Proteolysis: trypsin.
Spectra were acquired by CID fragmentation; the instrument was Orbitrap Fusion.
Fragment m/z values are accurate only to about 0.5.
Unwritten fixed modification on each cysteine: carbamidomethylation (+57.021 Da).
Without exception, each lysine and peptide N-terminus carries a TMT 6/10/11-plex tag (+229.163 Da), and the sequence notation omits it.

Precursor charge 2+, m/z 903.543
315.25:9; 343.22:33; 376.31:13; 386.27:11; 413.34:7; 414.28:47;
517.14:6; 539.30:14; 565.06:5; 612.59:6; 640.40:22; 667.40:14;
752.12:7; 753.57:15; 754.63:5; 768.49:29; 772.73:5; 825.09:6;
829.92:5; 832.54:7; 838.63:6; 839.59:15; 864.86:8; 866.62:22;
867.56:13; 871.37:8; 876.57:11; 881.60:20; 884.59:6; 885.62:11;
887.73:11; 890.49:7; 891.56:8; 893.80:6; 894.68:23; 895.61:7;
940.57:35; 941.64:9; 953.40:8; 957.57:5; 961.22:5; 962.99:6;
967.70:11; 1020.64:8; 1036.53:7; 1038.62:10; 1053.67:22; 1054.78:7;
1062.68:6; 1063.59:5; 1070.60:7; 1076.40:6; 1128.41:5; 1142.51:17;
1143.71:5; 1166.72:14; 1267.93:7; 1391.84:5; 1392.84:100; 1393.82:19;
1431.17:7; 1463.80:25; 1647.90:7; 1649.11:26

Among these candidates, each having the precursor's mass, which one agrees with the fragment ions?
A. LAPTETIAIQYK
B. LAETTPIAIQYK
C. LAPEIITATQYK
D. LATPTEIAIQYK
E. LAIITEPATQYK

Candidate C. Number of matched b and y ions: 10 for A, 9 for B, 19 for C, 10 for D and 15 for E.

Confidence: 0.99
Peak identities: {"376.31": "y1", "539.30": "y2", "667.40": "y3", "768.49": "y4", "839.59": "y5", "940.57": "y6", "1053.67": "y7", "1166.72": "y8", "1392.84": "y10", "1463.80": "y11", "343.22": "b1", "414.28": "b2", "640.40": "b4", "753.57": "b5", "866.62": "b6", "967.70": "b7", "1038.62": "b8", "1267.93": "b10", "1036.53": "y7-NH3", "1020.64": "b8-H2O", "315.25": "a1", "386.27": "a2", "838.63": "a6", "894.68": "precursor-H2O(2+)", "754.63": "b5 13C", "867.56": "b6 13C", "941.64": "y6 13C", "1054.78": "y7 13C", "1393.82": "y10 13C"}